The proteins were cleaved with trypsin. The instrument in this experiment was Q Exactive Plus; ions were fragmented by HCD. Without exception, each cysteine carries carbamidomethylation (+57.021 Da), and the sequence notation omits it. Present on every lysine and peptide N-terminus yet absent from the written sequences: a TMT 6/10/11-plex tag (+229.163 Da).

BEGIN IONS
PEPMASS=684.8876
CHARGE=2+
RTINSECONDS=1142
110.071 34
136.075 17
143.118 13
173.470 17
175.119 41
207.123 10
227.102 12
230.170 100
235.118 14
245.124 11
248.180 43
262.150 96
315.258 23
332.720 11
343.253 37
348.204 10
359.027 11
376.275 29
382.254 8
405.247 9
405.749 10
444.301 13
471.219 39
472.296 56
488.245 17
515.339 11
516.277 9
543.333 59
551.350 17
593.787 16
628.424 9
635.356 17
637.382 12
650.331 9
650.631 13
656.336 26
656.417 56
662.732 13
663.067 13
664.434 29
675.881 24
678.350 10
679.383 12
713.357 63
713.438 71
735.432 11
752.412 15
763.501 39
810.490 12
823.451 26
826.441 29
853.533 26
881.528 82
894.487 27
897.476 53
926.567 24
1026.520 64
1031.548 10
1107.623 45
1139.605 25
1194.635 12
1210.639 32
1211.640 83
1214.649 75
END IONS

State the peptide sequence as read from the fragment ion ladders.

From precursor m/z 684.8876 and charge 2+, the neutral mass comes to 1367.761 Da.

y series (read from the C-terminus; start 19.018, water plus a proton):
y1 175.119: +156.101 = R
y2 262.150: +87.031 = S
y4 488.245: +226.095 = a gap that could be E + P
y6 656.336: +168.091 = a gap that could be A + P
y7 713.357: +57.021 = G
y8 826.441: +113.084 = L/I
y9 897.476: +71.035 = A
y10 1026.520: +129.044 = E
The last y ion falls 342.25 short of MH+, which corresponds to L/I with the terminal +229.16

Take a proton (1.007) as the start and read the b series from the N-terminus:
b1 343.253: +342.246 = L/I with the terminal +229.16
b2 472.296: +129.043 = E
b3 543.333: +71.037 = A
b4 656.417: +113.084 = L/I
b5 713.438: +57.021 = G
b6 810.490: +97.052 = P
b7 881.528: +71.038 = A
b9 1107.623: +226.095 = a gap that could be E + P
How far from the last b ion to MH+ minus water? 243.13 = a gap that could be R + S

Putting the steps together: LEALGPA[226.095 Da]SR. This is not a full sequence. Mass does not tell L from I, so L stands for either.

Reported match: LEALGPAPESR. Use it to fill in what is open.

- PE: calculated 226.095, observed 226.095
Calculated mass 1367.761 Da; observed 1367.761 Da.

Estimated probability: 99%
Assigned peaks: {"y1": 175.12, "int(PE)": 227.10, "tag ion": 230.17, "y2-17": 245.12, "y2": 262.15, "a1": 315.26, "b1": 343.25, "a2": 444.30, "y4-17": 471.22, "b2": 472.30, "y4": 488.25, "a3": 515.34, "b3": 543.33, "a4": 628.42, "y6": 656.34, "b4": 656.42, "precursor-18(2+)": 675.88, "y7": 713.36, "b5": 713.44, "b6": 810.49, "y8": 826.44, "a7": 853.53, "b7": 881.53, "y9": 897.48, "y10": 1026.52, "b9": 1107.62}